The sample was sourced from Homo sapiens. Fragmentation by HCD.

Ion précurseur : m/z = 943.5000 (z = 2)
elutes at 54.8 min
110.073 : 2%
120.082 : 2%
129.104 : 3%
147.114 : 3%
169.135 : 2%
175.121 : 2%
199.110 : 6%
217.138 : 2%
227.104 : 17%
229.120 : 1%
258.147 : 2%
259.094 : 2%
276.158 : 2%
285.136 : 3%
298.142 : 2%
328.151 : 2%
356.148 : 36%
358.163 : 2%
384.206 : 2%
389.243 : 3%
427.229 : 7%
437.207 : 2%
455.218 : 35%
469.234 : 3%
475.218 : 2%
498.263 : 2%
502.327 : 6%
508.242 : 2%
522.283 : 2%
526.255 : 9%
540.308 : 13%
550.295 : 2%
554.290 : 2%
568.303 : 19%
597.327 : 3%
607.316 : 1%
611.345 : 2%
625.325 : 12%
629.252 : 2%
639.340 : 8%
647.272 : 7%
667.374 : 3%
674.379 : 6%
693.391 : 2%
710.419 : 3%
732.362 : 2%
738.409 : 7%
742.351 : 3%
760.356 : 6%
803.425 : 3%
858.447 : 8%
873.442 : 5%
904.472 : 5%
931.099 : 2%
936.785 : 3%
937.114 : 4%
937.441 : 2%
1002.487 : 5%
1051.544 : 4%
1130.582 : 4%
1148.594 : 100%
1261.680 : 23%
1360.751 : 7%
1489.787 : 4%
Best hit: VAPEEVLPFTEGDILEK
Probability correct: 0.99
Mods: none; Chemical formula: C86H136N18O29; Calculated monoisotopic mass: 1884.9721 Da; Matched intensity: 79%; Source protein: Translation initiation factor eIF2B subunit beta (EIF2B2, P49770); Species: Homo sapiens; Precursor neutral mass: 1884.985 Da; Order not shown by the fragments: V1-A2, P3-E4, G12-D13
Peak annotations:
110.073 : 2% ?
120.082 : 2% imm(F)
129.104 : 3% y1-H2O
147.114 : 3% y1
169.135 : 2% ?
175.121 : 2% ?
199.110 : 6% internal-PE-CO
217.138 : 2% ?
227.104 : 17% internal-PE
229.120 : 1% internal-EV
258.147 : 2% y2-H2O
259.094 : 2% internal-EE
276.158 : 2% y2
285.136 : 3% ?
298.142 : 2% internal-APE
328.151 : 2% ?
356.148 : 36% internal-PEE
358.163 : 2% internal-EEV
384.206 : 2% ?
389.243 : 3% y3
427.229 : 7% ?
437.207 : 2% ?
455.218 : 35% internal-PEEV
469.234 : 3% ?
475.218 : 2% ?
498.263 : 2% a5
502.327 : 6% y4
508.242 : 2% b5-H2O
522.283 : 2% ?
526.255 : 9% b5
540.308 : 13% ?
550.295 : 2% ?
554.290 : 2% ?
568.303 : 19% internal-PEEVL
597.327 : 3% a6
607.316 : 1% b6-H2O
611.345 : 2% ?
625.325 : 12% b6
629.252 : 2% ?
639.340 : 8% ?
647.272 : 7% internal-PFTEGD
667.374 : 3% ?
674.379 : 6% y6
693.391 : 2% ?
710.419 : 3% a7
732.362 : 2% ?
738.409 : 7% b7
742.351 : 3% ?
760.356 : 6% ?
803.425 : 3% y7
858.447 : 8% y15++
873.442 : 5% ?
904.472 : 5% y8
931.099 : 2% ?
936.785 : 3% ?
937.114 : 4% ?
937.441 : 2% ?
1002.487 : 5% ?
1051.544 : 4% y9
1130.582 : 4% y10-H2O
1148.594 : 100% y10
1261.680 : 23% y11
1360.751 : 7% y12
1489.787 : 4% y13